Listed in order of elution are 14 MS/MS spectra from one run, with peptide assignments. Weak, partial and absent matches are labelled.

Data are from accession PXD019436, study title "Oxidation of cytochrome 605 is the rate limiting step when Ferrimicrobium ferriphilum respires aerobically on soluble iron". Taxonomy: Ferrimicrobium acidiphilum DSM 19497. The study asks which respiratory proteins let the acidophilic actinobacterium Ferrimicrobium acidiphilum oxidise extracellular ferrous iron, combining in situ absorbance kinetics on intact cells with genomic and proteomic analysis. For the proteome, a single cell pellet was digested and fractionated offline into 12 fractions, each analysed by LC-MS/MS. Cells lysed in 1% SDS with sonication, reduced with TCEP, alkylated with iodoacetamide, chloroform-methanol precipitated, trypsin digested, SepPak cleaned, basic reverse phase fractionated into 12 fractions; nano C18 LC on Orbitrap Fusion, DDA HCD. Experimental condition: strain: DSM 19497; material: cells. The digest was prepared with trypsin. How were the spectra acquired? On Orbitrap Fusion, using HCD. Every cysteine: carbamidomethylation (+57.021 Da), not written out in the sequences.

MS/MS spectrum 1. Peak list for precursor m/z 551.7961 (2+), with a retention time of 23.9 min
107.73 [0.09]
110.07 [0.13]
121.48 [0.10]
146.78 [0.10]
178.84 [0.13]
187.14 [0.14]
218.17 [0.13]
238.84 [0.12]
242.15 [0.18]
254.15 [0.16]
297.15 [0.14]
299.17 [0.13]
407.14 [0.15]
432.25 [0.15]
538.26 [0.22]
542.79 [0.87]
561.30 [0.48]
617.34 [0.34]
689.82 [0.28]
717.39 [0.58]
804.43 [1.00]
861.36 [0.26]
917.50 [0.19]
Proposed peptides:
1) QGISGVEVSAR, 0.99
Interpreted peaks:
107.73 [0.09] ?
110.07 [0.13] ?
121.48 [0.10] ?
146.78 [0.10] ?
178.84 [0.13] ?
187.14 [0.14] ?
218.17 [0.13] ?
238.84 [0.12] ?
242.15 [0.18] ?
254.15 [0.16] ?
297.15 [0.14] ?
299.17 [0.13] b3
407.14 [0.15] ?
432.25 [0.15] y4
538.26 [0.22] ?
542.79 [0.87] precursor-H2O++
561.30 [0.48] y5
617.34 [0.34] ?
689.82 [0.28] ?
717.39 [0.58] y7
804.43 [1.00] y8
861.36 [0.26] ?
917.50 [0.19] y9

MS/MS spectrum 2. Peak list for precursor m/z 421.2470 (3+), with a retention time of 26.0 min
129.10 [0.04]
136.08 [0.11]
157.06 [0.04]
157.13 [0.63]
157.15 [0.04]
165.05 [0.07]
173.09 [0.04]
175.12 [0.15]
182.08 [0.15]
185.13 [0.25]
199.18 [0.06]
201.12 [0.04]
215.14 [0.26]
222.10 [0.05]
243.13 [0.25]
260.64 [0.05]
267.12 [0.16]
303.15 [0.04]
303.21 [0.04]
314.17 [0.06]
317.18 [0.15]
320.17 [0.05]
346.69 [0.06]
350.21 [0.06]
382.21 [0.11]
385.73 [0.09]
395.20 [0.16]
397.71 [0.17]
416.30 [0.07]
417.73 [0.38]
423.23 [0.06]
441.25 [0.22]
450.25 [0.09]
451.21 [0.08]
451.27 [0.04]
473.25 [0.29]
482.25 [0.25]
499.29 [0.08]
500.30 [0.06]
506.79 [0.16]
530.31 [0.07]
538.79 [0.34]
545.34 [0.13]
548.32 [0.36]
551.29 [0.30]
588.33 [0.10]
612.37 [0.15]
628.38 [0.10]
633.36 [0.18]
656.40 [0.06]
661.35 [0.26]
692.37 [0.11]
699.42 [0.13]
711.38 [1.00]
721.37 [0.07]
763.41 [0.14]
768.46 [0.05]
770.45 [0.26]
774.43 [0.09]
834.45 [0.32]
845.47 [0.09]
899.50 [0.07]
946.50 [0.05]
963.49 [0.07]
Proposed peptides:
1) KQLEIVGVGYR, 0.90
Interpreted peaks:
129.10 [0.04] ?
136.08 [0.11] Imm-Y
157.06 [0.04] ?
157.13 [0.63] ?
157.15 [0.04] ?
165.05 [0.07] ?
173.09 [0.04] ?
175.12 [0.15] y1
182.08 [0.15] ?
185.13 [0.25] ?
199.18 [0.06] ?
201.12 [0.04] ?
215.14 [0.26] ?
222.10 [0.05] ?
243.13 [0.25] ?
260.64 [0.05] ?
267.12 [0.16] ?
303.15 [0.04] ?
303.21 [0.04] ?
314.17 [0.06] ?
317.18 [0.15] ?
320.17 [0.05] y2-H2O
346.69 [0.06] ?
350.21 [0.06] ?
382.21 [0.11] ?
385.73 [0.09] ?
395.20 [0.16] y3
397.71 [0.17] ?
416.30 [0.07] ?
417.73 [0.38] ?
423.23 [0.06] ?
441.25 [0.22] ?
450.25 [0.09] ?
451.21 [0.08] ?
451.27 [0.04] ?
473.25 [0.29] ?
482.25 [0.25] ?
499.29 [0.08] b4
500.30 [0.06] ?
506.79 [0.16] ?
530.31 [0.07] ?
538.79 [0.34] ?
545.34 [0.13] ?
548.32 [0.36] ?
551.29 [0.30] y5
588.33 [0.10] ?
612.37 [0.15] b5
628.38 [0.10] ?
633.36 [0.18] ?
656.40 [0.06] ?
661.35 [0.26] ?
692.37 [0.11] ?
699.42 [0.13] ?
711.38 [1.00] ?
721.37 [0.07] ?
763.41 [0.14] ?
768.46 [0.05] b7
770.45 [0.26] ?
774.43 [0.09] ?
834.45 [0.32] ?
845.47 [0.09] ?
899.50 [0.07] ?
946.50 [0.05] ?
963.49 [0.07] ?
Probable second peptide in the scan: ALLEAAM(ox)ELKR, 3+, precursor 420.90. Ions: b2 185.13, y2 303.21, y3 416.30, y4 545.34, y5 692.37, y6 763.41, y7 834.45, y8 963.49

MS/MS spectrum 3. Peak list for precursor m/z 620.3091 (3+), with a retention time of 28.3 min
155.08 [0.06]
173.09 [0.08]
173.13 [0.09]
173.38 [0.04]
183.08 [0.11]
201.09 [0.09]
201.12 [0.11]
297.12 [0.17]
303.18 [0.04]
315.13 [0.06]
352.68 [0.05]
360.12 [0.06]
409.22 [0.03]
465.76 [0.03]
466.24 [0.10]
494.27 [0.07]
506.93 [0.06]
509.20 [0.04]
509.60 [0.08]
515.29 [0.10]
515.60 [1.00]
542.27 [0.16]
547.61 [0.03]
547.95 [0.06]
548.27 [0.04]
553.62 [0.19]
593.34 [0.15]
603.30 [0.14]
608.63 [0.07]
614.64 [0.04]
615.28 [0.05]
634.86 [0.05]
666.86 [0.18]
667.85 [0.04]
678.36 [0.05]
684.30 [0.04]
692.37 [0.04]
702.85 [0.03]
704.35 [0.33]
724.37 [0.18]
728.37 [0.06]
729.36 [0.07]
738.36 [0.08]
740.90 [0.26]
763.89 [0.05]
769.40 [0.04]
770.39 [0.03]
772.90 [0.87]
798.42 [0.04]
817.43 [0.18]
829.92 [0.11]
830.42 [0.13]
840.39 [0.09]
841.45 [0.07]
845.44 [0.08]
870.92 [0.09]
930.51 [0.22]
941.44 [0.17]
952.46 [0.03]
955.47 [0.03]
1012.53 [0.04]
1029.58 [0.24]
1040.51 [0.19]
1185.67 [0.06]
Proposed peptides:
1) EANPDM(ox)GVVLITHYQR, 0.99
Interpreted peaks:
155.08 [0.06] ?
173.09 [0.08] a2
173.13 [0.09] ?
173.38 [0.04] ?
183.08 [0.11] b2-H2O
201.09 [0.09] b2
201.12 [0.11] ?
297.12 [0.17] b3-H2O
303.18 [0.04] y2
315.13 [0.06] b3
352.68 [0.05] y5++
360.12 [0.06] internal-PDM(ox)
409.22 [0.03] y6++
465.76 [0.03] y7++
466.24 [0.10] y3
494.27 [0.07] ?
506.93 [0.06] ?
509.20 [0.04] b5-H2O
509.60 [0.08] ?
515.29 [0.10] y8++
515.60 [1.00] y13+++
542.27 [0.16] ?
547.61 [0.03] ?
547.95 [0.06] ?
548.27 [0.04] ?
553.62 [0.19] y14+++
593.34 [0.15] y10++
603.30 [0.14] y4
608.63 [0.07] ?
614.64 [0.04] precursor-NH3+++
615.28 [0.05] internal-PDM(ox)GVV
634.86 [0.05] y11-CH4SO++
666.86 [0.18] y11++
667.85 [0.04] ?
678.36 [0.05] ?
684.30 [0.04] ?
692.37 [0.04] y12-CH4SO++
702.85 [0.03] ?
704.35 [0.33] y5
724.37 [0.18] y12++
728.37 [0.06] ?
729.36 [0.07] ?
738.36 [0.08] ?
740.90 [0.26] y13-CH4SO++
763.89 [0.05] y13-H2O++
769.40 [0.04] ?
770.39 [0.03] ?
772.90 [0.87] y13++
798.42 [0.04] ?
817.43 [0.18] y6
829.92 [0.11] y14++
830.42 [0.13] y14++ M+1
840.39 [0.09] ?
841.45 [0.07] ?
845.44 [0.08] ?
870.92 [0.09] ?
930.51 [0.22] y7
941.44 [0.17] ?
952.46 [0.03] ?
955.47 [0.03] ?
1012.53 [0.04] ?
1029.58 [0.24] y8
1040.51 [0.19] ?
1185.67 [0.06] y10
Probable second peptide in the scan: TVVTGVEM(ox)FNK, 2+, precursor 620.82. Ions: b2 201.12, y5 684.30, y7 840.39, y8 941.44, y9 1040.51

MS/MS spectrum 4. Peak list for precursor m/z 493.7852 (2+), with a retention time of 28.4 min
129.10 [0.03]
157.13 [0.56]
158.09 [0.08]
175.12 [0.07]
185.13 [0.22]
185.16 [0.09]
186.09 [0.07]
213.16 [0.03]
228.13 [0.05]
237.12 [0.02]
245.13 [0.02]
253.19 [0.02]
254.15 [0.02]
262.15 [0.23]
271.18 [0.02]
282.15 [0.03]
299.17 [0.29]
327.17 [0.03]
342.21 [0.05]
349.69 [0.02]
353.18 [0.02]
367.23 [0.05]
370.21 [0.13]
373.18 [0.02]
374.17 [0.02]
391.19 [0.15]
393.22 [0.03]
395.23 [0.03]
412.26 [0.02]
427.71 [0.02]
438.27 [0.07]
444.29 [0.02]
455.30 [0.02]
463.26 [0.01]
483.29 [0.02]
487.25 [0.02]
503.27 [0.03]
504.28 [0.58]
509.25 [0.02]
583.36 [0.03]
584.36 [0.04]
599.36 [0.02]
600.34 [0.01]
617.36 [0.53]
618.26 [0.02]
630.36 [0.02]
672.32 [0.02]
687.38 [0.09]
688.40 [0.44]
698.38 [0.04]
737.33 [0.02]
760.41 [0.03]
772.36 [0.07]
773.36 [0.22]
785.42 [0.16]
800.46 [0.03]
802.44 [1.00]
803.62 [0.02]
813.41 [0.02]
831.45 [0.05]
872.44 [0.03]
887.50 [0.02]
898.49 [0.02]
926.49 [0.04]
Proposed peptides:
1) ALNALLESR, 0.99
Interpreted peaks:
129.10 [0.03] ?
157.13 [0.56] a2
158.09 [0.08] y1-NH3
175.12 [0.07] y1
185.13 [0.22] b2
185.16 [0.09] ?
186.09 [0.07] internal-NA
213.16 [0.03] ?
228.13 [0.05] internal-LN
237.12 [0.02] ?
245.13 [0.02] y2-NH3
253.19 [0.02] ?
254.15 [0.02] ?
262.15 [0.23] y2
271.18 [0.02] a3
282.15 [0.03] b3-NH3
299.17 [0.29] b3
327.17 [0.03] ?
342.21 [0.05] a4
349.69 [0.02] ?
353.18 [0.02] b4-NH3
367.23 [0.05] ?
370.21 [0.13] b4
373.18 [0.02] y3-H2O
374.17 [0.02] ?
391.19 [0.15] y3
393.22 [0.03] ?
395.23 [0.03] ?
412.26 [0.02] internal-LNAL
427.71 [0.02] ?
438.27 [0.07] ?
444.29 [0.02] ?
455.30 [0.02] ?
463.26 [0.01] ?
483.29 [0.02] b5
487.25 [0.02] y4-NH3
503.27 [0.03] ?
504.28 [0.58] y4
509.25 [0.02] ?
583.36 [0.03] ?
584.36 [0.04] ?
599.36 [0.02] y5-H2O
600.34 [0.01] y5-NH3
617.36 [0.53] y5
618.26 [0.02] ?
630.36 [0.02] ?
672.32 [0.02] ?
687.38 [0.09] ?
688.40 [0.44] y6
698.38 [0.04] ?
737.33 [0.02] ?
760.41 [0.03] ?
772.36 [0.07] ?
773.36 [0.22] ?
785.42 [0.16] y7-NH3
800.46 [0.03] ?
802.44 [1.00] y7
803.62 [0.02] ?
813.41 [0.02] ?
831.45 [0.05] ?
872.44 [0.03] ?
887.50 [0.02] ?
898.49 [0.02] y8-NH3
926.49 [0.04] ?
Probable second peptide in the scan: VSIGADLVGR, 2+, precursor 493.78. Ions: y4 444.29, y6 630.36, y7 687.38, y8 800.46, y9 887.50

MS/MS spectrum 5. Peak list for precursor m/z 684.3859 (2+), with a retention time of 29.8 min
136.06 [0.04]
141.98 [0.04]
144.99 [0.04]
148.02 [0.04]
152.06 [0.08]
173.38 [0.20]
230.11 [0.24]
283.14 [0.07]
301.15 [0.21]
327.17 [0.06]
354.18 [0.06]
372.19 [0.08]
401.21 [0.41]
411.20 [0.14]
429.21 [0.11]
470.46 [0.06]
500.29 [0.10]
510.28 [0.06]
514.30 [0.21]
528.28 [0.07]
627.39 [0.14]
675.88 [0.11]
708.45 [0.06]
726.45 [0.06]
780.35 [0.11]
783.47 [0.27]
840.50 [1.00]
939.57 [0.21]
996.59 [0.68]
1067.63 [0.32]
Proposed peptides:
1) SAAAAGVGGVILPER, 0.99
Interpreted peaks:
136.06 [0.04] ?
141.98 [0.04] ?
144.99 [0.04] ?
148.02 [0.04] ?
152.06 [0.08] ?
173.38 [0.20] ?
230.11 [0.24] b3
283.14 [0.07] b4-H2O
301.15 [0.21] b4
327.17 [0.06] ?
354.18 [0.06] b5-H2O
372.19 [0.08] b5
401.21 [0.41] y3
411.20 [0.14] b6-H2O
429.21 [0.11] b6
470.46 [0.06] ?
500.29 [0.10] a7
510.28 [0.06] ?
514.30 [0.21] y4
528.28 [0.07] b7
627.39 [0.14] y5
675.88 [0.11] ?
708.45 [0.06] y6-H2O
726.45 [0.06] y6
780.35 [0.11] ?
783.47 [0.27] y7
840.50 [1.00] y8
939.57 [0.21] y9
996.59 [0.68] y10
1067.63 [0.32] y11

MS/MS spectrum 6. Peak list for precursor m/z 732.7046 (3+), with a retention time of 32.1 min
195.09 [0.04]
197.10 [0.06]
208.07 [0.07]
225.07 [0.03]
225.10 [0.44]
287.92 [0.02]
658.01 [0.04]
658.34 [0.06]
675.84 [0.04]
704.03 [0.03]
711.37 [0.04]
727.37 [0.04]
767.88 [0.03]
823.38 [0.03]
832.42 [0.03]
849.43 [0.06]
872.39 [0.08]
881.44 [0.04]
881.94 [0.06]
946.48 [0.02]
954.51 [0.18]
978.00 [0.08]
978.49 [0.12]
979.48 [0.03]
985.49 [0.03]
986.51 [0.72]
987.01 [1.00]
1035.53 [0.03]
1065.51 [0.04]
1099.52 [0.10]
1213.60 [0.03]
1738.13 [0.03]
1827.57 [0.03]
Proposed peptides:
1) SHPIVQGQHININSFTM(ox)TR, 0.90
Interpreted peaks:
195.09 [0.04] ?
197.10 [0.06] a2
208.07 [0.07] ?
225.07 [0.03] ?
225.10 [0.44] b2
287.92 [0.02] ?
658.01 [0.04] y17+++
658.34 [0.06] y17+++ M+1
675.84 [0.04] ?
704.03 [0.03] ?
711.37 [0.04] b13-NH3++
727.37 [0.04] ?
767.88 [0.03] y13++
823.38 [0.03] y14-NH3++
832.42 [0.03] ?
849.43 [0.06] y15-CH4SO++
872.39 [0.08] y7
881.44 [0.04] y15++
881.94 [0.06] y15++ M+1
946.48 [0.02] ?
954.51 [0.18] y17-CH4SO++
978.00 [0.08] y17-NH3++
978.49 [0.12] y17-NH3++ M+1
979.48 [0.03] ?
985.49 [0.03] ?
986.51 [0.72] y17++
987.01 [1.00] y17++ M+1
1035.53 [0.03] y9-CH4SO
1065.51 [0.04] ?
1099.52 [0.10] y9
1213.60 [0.03] ?
1738.13 [0.03] ?
1827.57 [0.03] ?

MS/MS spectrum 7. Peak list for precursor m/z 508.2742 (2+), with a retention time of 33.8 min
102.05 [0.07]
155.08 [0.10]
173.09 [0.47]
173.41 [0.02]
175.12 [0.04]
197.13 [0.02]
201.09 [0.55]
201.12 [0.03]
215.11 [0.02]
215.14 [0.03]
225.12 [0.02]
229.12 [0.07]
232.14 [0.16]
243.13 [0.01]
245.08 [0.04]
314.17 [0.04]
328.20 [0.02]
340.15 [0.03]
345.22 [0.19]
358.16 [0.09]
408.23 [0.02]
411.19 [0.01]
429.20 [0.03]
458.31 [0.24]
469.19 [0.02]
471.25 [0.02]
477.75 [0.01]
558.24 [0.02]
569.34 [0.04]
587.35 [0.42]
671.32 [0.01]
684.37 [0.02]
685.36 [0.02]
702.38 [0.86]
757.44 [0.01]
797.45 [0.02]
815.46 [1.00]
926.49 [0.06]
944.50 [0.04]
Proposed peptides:
1) AELDELLGR, 0.99
Interpreted peaks:
102.05 [0.07] Imm-E
155.08 [0.10] ?
173.09 [0.47] a2
173.41 [0.02] ?
175.12 [0.04] y1
197.13 [0.02] ?
201.09 [0.55] b2
201.12 [0.03] internal-LD-CO
215.11 [0.02] y2-NH3
215.14 [0.03] internal-EL-CO
225.12 [0.02] internal-EL-H2O
229.12 [0.07] internal-LD
232.14 [0.16] y2
243.13 [0.01] internal-EL
245.08 [0.04] internal-DE
314.17 [0.04] b3
328.20 [0.02] y3-NH3
340.15 [0.03] internal-ELD-H2O
345.22 [0.19] y3
358.16 [0.09] internal-ELD
408.23 [0.02] y7++
411.19 [0.01] b4-H2O
429.20 [0.03] b4
458.31 [0.24] y4
469.19 [0.02] ?
471.25 [0.02] internal-LDEL
477.75 [0.01] ?
558.24 [0.02] b5
569.34 [0.04] y5-H2O
587.35 [0.42] y5
671.32 [0.01] b6
684.37 [0.02] y6-H2O
685.36 [0.02] ?
702.38 [0.86] y6
757.44 [0.01] ?
797.45 [0.02] y7-H2O
815.46 [1.00] y7
926.49 [0.06] y8-H2O
944.50 [0.04] y8

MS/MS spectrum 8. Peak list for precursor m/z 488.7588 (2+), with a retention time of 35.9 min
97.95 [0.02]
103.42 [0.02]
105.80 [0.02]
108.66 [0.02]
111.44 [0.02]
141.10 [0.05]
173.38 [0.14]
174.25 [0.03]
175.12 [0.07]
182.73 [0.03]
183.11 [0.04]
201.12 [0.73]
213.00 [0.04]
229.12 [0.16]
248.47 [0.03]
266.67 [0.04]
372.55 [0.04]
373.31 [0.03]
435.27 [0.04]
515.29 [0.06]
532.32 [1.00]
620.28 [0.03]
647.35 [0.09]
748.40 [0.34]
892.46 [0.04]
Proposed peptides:
1) DLTDPFLR, 0.99
Interpreted peaks:
97.95 [0.02] ?
103.42 [0.02] ?
105.80 [0.02] ?
108.66 [0.02] ?
111.44 [0.02] ?
141.10 [0.05] ?
173.38 [0.14] ?
174.25 [0.03] ?
175.12 [0.07] y1
182.73 [0.03] ?
183.11 [0.04] ?
201.12 [0.73] a2
213.00 [0.04] ?
229.12 [0.16] b2
248.47 [0.03] ?
266.67 [0.04] y4++
372.55 [0.04] ?
373.31 [0.03] ?
435.27 [0.04] y3
515.29 [0.06] y4-NH3
532.32 [1.00] y4
620.28 [0.03] ?
647.35 [0.09] y5
748.40 [0.34] y6
892.46 [0.04] ?

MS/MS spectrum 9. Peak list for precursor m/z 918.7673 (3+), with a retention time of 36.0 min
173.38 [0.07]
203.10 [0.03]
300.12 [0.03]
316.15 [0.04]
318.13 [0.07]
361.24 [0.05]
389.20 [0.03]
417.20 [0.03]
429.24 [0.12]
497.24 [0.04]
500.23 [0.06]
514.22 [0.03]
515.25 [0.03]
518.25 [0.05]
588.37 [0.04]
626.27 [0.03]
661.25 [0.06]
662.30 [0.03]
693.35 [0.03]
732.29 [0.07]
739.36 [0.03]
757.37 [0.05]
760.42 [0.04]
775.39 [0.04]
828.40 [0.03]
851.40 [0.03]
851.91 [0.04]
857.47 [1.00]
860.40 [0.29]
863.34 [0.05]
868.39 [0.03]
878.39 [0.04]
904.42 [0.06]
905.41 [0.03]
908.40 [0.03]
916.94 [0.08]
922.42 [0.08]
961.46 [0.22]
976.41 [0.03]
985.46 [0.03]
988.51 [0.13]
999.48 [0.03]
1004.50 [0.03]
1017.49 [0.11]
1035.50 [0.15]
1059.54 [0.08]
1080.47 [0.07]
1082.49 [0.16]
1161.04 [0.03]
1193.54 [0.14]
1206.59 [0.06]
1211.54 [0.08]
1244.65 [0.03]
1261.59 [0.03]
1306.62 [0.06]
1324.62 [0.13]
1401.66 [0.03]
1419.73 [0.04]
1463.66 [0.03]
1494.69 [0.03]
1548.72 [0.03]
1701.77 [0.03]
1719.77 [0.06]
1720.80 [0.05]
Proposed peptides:
1) TTDVTGSIM(ox)LPEGTEM(ox)AMPGDNITIK, 0.99
Interpreted peaks:
173.38 [0.07] ?
203.10 [0.03] b2
300.12 [0.03] b3-H2O
316.15 [0.04] internal-TDV
318.13 [0.07] b3
361.24 [0.05] y3
389.20 [0.03] a4
417.20 [0.03] b4
429.24 [0.12] y8++
497.24 [0.04] internal-PGDNI
500.23 [0.06] b5-H2O
514.22 [0.03] internal-PEGTE
515.25 [0.03] ?
518.25 [0.05] b5
588.37 [0.04] y5
626.27 [0.03] ?
661.25 [0.06] internal-PEGTEM(ox)
662.30 [0.03] b7
693.35 [0.03] ?
732.29 [0.07] ?
739.36 [0.03] ?
757.37 [0.05] b8-H2O
760.42 [0.04] y7
775.39 [0.04] b8
828.40 [0.03] y16-CH4SO++
851.40 [0.03] y16-H2O++
851.91 [0.04] ?
857.47 [1.00] y8
860.40 [0.29] y16++
863.34 [0.05] ?
868.39 [0.03] ?
878.39 [0.04] ?
904.42 [0.06] b9-H2O
905.41 [0.03] ?
908.40 [0.03] ?
916.94 [0.08] y17++
922.42 [0.08] b9
961.46 [0.22] ?
976.41 [0.03] ?
985.46 [0.03] ?
988.51 [0.13] y9
999.48 [0.03] ?
1004.50 [0.03] ?
1017.49 [0.11] b10-H2O
1035.50 [0.15] b10
1059.54 [0.08] y10
1080.47 [0.07] ?
1082.49 [0.16] ?
1161.04 [0.03] y22-NH3++
1193.54 [0.14] ?
1206.59 [0.06] y11
1211.54 [0.08] ?
1244.65 [0.03] ?
1261.59 [0.03] b12
1306.62 [0.06] ?
1324.62 [0.13] ?
1401.66 [0.03] b14-H2O
1419.73 [0.04] ?
1463.66 [0.03] ?
1494.69 [0.03] ?
1548.72 [0.03] b15
1701.77 [0.03] y16-H2O
1719.77 [0.06] y16
1720.80 [0.05] ?

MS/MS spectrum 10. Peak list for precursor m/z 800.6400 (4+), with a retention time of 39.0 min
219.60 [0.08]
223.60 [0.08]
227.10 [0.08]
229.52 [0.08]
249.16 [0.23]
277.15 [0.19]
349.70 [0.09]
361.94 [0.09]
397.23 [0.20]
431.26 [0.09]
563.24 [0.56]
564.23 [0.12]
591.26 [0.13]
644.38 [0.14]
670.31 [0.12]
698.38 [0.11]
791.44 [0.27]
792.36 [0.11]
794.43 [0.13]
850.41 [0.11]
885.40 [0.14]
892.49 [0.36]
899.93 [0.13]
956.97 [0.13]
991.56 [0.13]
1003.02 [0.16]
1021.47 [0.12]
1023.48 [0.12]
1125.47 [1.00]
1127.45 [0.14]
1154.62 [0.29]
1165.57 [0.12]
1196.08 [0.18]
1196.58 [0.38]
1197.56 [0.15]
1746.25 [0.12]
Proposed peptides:
1) IYTCGITPYDAAHM(ox)GHAAVYVTFDLLQR, 0.90
Interpreted peaks:
219.60 [0.08] ?
223.60 [0.08] ?
227.10 [0.08] ?
229.52 [0.08] ?
249.16 [0.23] a2
277.15 [0.19] b2
349.70 [0.09] ?
361.94 [0.09] ?
397.23 [0.20] ?
431.26 [0.09] ?
563.24 [0.56] ?
564.23 [0.12] ?
591.26 [0.13] ?
644.38 [0.14] y5
670.31 [0.12] ?
698.38 [0.11] y12++
791.44 [0.27] y6
792.36 [0.11] ?
794.43 [0.13] ?
850.41 [0.11] ?
885.40 [0.14] ?
892.49 [0.36] y7
899.93 [0.13] ?
956.97 [0.13] ?
991.56 [0.13] y8
1003.02 [0.16] ?
1021.47 [0.12] ?
1023.48 [0.12] b19++
1125.47 [1.00] ?
1127.45 [0.14] ?
1154.62 [0.29] y9
1165.57 [0.12] ?
1196.08 [0.18] y21++
1196.58 [0.38] y21++ M+1
1197.56 [0.15] ?
1746.25 [0.12] ?

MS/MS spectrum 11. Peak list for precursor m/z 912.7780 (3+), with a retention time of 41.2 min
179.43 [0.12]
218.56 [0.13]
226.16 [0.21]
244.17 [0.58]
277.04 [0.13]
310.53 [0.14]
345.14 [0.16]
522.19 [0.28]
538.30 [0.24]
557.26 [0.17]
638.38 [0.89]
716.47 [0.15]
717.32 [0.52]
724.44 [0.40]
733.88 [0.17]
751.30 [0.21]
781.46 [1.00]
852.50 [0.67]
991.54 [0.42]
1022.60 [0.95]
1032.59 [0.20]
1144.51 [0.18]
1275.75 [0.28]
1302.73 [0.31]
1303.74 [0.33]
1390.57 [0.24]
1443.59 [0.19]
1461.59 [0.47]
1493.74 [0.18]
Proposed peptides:
1) LIDDM(ox)FETMYDAPGVGLAGPQVGVPK, 0.45
2) LIDDMFETM(ox)YDAPGVGLAGPQVGVPK, 0.45
The site of the modification is ambiguous.
Interpreted peaks (top candidate):
179.43 [0.12] ?
218.56 [0.13] ?
226.16 [0.21] y2-H2O
244.17 [0.58] y2
277.04 [0.13] ?
310.53 [0.14] ?
345.14 [0.16] ?
522.19 [0.28] ?
538.30 [0.24] ?
557.26 [0.17] ?
638.38 [0.89] y14++
716.47 [0.15] ?
717.32 [0.52] ?
724.44 [0.40] y7
733.88 [0.17] ?
751.30 [0.21] ?
781.46 [1.00] y8
852.50 [0.67] y9
991.54 [0.42] ?
1022.60 [0.95] y11
1032.59 [0.20] ?
1144.51 [0.18] ?
1275.75 [0.28] y14
1302.73 [0.31] ?
1303.74 [0.33] ?
1390.57 [0.24] b11
1443.59 [0.19] b12-H2O
1461.59 [0.47] b12
1493.74 [0.18] ?

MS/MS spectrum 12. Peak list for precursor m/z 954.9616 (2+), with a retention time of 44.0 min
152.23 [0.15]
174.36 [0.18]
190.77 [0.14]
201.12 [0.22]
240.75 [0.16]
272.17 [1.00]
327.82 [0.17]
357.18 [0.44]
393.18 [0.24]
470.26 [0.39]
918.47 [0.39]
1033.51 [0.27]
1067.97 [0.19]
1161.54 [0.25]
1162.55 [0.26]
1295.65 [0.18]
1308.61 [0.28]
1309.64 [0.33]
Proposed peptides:
1) DLQLMFQDPYASLDPR, 0.90
Interpreted peaks:
152.23 [0.15] ?
174.36 [0.18] ?
190.77 [0.14] ?
201.12 [0.22] a2
240.75 [0.16] ?
272.17 [1.00] y2
327.82 [0.17] ?
357.18 [0.44] b3
393.18 [0.24] ?
470.26 [0.39] b4
918.47 [0.39] y8
1033.51 [0.27] ?
1067.97 [0.19] ?
1161.54 [0.25] y10
1162.55 [0.26] y10 M+1
1295.65 [0.18] ?
1308.61 [0.28] y11
1309.64 [0.33] ?

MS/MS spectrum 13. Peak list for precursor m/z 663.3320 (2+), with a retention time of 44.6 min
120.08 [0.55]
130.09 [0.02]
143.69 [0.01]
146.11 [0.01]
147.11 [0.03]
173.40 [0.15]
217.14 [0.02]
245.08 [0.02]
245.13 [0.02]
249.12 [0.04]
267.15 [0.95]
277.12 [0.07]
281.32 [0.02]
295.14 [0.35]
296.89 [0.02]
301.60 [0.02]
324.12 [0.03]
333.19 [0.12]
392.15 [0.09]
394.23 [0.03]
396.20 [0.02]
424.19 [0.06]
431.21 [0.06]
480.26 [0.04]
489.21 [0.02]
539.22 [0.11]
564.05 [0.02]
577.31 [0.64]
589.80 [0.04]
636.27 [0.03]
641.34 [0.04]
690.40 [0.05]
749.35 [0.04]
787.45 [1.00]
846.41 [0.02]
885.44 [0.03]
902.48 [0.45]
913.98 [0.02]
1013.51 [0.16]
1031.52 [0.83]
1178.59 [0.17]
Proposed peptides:
1) FFEDPLPFWK, 0.99
Interpreted peaks:
120.08 [0.55] Imm-F
130.09 [0.02] y1-NH3
143.69 [0.01] ?
146.11 [0.01] ?
147.11 [0.03] y1
173.40 [0.15] ?
217.14 [0.02] internal-PF-CO
245.08 [0.02] internal-ED
245.13 [0.02] internal-PF
249.12 [0.04] internal-FE-CO
267.15 [0.95] a2
277.12 [0.07] internal-FE
281.32 [0.02] ?
295.14 [0.35] b2
296.89 [0.02] ?
301.60 [0.02] ?
324.12 [0.03] ?
333.19 [0.12] y2
392.15 [0.09] internal-FED
394.23 [0.03] y6++
396.20 [0.02] a3
424.19 [0.06] b3
431.21 [0.06] internal-PFW
480.26 [0.04] y3
489.21 [0.02] ?
539.22 [0.11] b4
564.05 [0.02] ?
577.31 [0.64] y4
589.80 [0.04] y9++
636.27 [0.03] b5
641.34 [0.04] internal-PLPFW
690.40 [0.05] y5
749.35 [0.04] b6
787.45 [1.00] y6
846.41 [0.02] b7
885.44 [0.03] ?
902.48 [0.45] y7
913.98 [0.02] ?
1013.51 [0.16] y8-H2O
1031.52 [0.83] y8
1178.59 [0.17] y9

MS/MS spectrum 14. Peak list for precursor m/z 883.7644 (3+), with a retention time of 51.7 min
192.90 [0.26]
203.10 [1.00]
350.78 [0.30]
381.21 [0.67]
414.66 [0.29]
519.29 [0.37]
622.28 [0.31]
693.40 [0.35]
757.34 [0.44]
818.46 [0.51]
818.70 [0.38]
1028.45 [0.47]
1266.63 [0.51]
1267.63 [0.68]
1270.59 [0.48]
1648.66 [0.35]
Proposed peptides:
1) SPTDQEVAAELEIDESELQAIFSK, 0.90
Interpreted peaks:
192.90 [0.26] ?
203.10 [1.00] ?
350.78 [0.30] ?
381.21 [0.67] y3
414.66 [0.29] ?
519.29 [0.37] ?
622.28 [0.31] ?
693.40 [0.35] y6
757.34 [0.44] b7
818.46 [0.51] ?
818.70 [0.38] ?
1028.45 [0.47] b10
1266.63 [0.51] y11
1267.63 [0.68] y11 M+1
1270.59 [0.48] b12
1648.66 [0.35] ?